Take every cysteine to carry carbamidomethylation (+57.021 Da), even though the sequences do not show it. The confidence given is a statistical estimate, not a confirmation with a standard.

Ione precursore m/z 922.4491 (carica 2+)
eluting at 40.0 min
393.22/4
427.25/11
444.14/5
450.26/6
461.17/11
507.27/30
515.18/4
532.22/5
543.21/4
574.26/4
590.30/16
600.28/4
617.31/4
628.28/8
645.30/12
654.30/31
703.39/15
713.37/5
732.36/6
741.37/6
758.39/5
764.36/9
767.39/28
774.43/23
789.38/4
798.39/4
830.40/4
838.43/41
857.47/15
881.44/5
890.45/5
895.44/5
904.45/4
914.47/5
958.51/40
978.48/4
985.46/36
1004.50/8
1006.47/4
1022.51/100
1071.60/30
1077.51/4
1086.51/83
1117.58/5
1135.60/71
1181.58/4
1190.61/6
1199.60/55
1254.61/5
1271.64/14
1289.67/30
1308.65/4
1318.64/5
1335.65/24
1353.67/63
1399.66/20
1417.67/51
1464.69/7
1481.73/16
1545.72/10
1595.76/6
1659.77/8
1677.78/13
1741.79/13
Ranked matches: {"LNDQW(kyn)LTMALM(ox)GGFAR": "30%"}
Peaks accounted for:
393.22/4 "none"
427.25/11 "none"
444.14/5 "none"
450.26/6 "y4"
461.17/11 "none"
507.27/30 "y5"
515.18/4 "none"
532.22/5 "none"
543.21/4 "none"
574.26/4 "none"
590.30/16 "y6-CH4SO"
600.28/4 "none"
617.31/4 "none"
628.28/8 "none"
645.30/12 "none"
654.30/31 "y6"
703.39/15 "y7-CH4SO"
713.37/5 "none"
732.36/6 "none"
741.37/6 "none"
758.39/5 "none"
764.36/9 "none"
767.39/28 "y7"
774.43/23 "y8-CH4SO"
789.38/4 "none"
798.39/4 "none"
830.40/4 "none"
838.43/41 "y8"
857.47/15 "none"
881.44/5 "none"
890.45/5 "parent-CH4SO++"
895.44/5 "none"
904.45/4 "none"
914.47/5 "none"
958.51/40 "none"
978.48/4 "a8"
985.46/36 "none"
1004.50/8 "none"
1006.47/4 "b8"
1022.51/100 "none"
1071.60/30 "none"
1077.51/4 "b9"
1086.51/83 "none"
1117.58/5 "none"
1135.60/71 "none"
1181.58/4 "none"
1190.61/6 "b10"
1199.60/55 "none"
1254.61/5 "none"
1271.64/14 "none"
1289.67/30 "none"
1308.65/4 "none"
1318.64/5 "none"
1335.65/24 "none"
1353.67/63 "none"
1399.66/20 "none"
1417.67/51 "none"
1464.69/7 "none"
1481.73/16 "none"
1545.72/10 "none"
1595.76/6 "none"
1659.77/8 "none"
1677.78/13 "none"
1741.79/13 "none"

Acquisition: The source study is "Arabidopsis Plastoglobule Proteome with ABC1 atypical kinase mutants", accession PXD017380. The biological source of the sample is Arabidopsis thaliana. Sample details: strain: Col-0; time: 2.5 weeks growth; medium: soil, 16 hour photoperiod. Proteins were proteolysed with trypsin. Instrument of acquisition: Q Exactive.